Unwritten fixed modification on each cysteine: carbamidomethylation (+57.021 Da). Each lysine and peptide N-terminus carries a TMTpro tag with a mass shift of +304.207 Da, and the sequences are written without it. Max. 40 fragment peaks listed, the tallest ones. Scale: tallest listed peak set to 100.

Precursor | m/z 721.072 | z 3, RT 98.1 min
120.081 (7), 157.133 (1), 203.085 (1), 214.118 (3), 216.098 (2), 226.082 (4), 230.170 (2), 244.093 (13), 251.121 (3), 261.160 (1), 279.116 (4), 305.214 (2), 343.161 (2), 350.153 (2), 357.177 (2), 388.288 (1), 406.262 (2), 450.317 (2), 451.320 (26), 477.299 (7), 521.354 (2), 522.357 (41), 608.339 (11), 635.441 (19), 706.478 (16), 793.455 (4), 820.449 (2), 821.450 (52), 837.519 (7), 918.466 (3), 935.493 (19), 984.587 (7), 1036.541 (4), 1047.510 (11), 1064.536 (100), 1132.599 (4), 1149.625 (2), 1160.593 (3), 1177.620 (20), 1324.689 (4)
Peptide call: TAMNVNEIFMAIAK (0.99)
Modifications: only the fixed ones | Calculated monoisotopic mass: 2160.1932 Da | Order not shown by the fragments: N4-V5
Annotation:
| m/z | ion |
|---|---|
| 120.081 | imm(F) |
| 203.085 | int(AM) |
| 214.118 | int(NV) |
| 216.098 | int(NE-CO) |
| 226.082 | int(NE-H2O) |
| 244.093 | int(NE) |
| 251.121 | int(FM-CO) |
| 261.160 | int(IF) |
| 279.116 | int(FM) |
| 305.214 | cleaved tag |
| 343.161 | int(VNE) |
| 350.153 | int(FMA) |
| 357.177 | int(NEI) |
| 406.262 | b1 |
| 451.320 | y1 |
| 477.299 | b2 |
| 522.357 | y2 |
| 608.339 | b3 |
| 635.441 | y3 |
| 706.478 | y4 |
| 793.455 | a5 |
| 821.450 | b5 |
| 837.519 | y5 |
| 918.466 | b6-NH3 |
| 935.493 | b6 |
| 984.587 | y6 |
| 1036.541 | a7 |
| 1047.510 | b7-NH3 |
| 1064.536 | b7 |
| 1149.625 | a8 |
| 1160.593 | b8-NH3 |
| 1177.620 | b8 |
| 1324.689 | b9 |

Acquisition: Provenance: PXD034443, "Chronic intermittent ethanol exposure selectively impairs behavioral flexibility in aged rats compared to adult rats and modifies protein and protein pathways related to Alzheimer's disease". Source species: Rattus norvegicus. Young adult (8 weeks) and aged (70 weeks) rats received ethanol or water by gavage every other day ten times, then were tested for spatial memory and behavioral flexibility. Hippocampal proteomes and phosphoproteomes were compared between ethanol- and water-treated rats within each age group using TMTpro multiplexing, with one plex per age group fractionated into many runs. Recorded for this sample: material: hippocampus; time: young adult (8 weeks old at start); tmt mix: ethanol gavage and water gavage rats; fraction: 18. Peptides were generated by digestion with trypsin. The experiment used Q Exactive HF as its mass spectrometer.